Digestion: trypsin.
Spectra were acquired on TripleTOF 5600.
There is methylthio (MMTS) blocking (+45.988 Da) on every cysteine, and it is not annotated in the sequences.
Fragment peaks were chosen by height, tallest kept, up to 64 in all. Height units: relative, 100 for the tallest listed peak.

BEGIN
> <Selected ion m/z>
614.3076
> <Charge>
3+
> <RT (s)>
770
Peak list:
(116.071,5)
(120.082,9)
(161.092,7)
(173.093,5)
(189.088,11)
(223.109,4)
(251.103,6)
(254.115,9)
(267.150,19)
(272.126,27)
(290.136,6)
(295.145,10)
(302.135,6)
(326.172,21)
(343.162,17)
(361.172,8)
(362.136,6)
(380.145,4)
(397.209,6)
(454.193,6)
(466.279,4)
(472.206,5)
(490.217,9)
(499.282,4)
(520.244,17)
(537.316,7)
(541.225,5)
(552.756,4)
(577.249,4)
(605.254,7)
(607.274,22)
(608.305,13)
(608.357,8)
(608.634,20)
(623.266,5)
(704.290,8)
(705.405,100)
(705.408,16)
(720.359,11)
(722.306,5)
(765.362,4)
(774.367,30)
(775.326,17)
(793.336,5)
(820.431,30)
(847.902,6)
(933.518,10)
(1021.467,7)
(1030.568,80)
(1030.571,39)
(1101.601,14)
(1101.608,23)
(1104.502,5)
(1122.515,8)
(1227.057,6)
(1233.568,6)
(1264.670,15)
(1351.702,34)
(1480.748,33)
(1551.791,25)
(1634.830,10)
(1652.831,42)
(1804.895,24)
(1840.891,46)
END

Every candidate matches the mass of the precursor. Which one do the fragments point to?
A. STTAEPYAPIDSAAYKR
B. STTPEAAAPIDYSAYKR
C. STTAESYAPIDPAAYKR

Choose C, STTAESYAPIDPAAYKR. Totals of matched b and y ions: 12 for A, 6 for B and 19 for C.

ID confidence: almost certain, 99%
Fragment annotation: a2+ at 161.092 | int TA at 173.093 | b2+ at 189.088 | int SY-CO at 223.109 | int SY at 251.103 | b3-H2O+ at 272.126 | b3+ at 290.136 | int TAE at 302.135 | int PID at 326.172 | b4-H2O+ at 343.162 | b4+ at 361.172 | int ESY-H2O at 362.136 | int ESY at 380.145 | int APID at 397.209 | y3+ at 466.279 | b5-H2O+ at 472.206 | b5+ at 490.217 | y4+ at 537.316 | b6+ at 577.249 | precursor-H2O+++ at 608.305 | y5+ at 608.357 | precursor-NH3+++ at 608.634 | y6+ at 705.405 | b7-H2O+ at 722.306 | b8-H2O+ at 793.336 | y7+ at 820.431 | y8+ at 933.518 | y9+ at 1030.568 | y10+ at 1101.608 | b12+ at 1233.568 | y11+ at 1264.670 | y12+ at 1351.702 | y13+ at 1480.748 | y14+ at 1551.791 | y15-H2O+ at 1634.830 | y15+ at 1652.831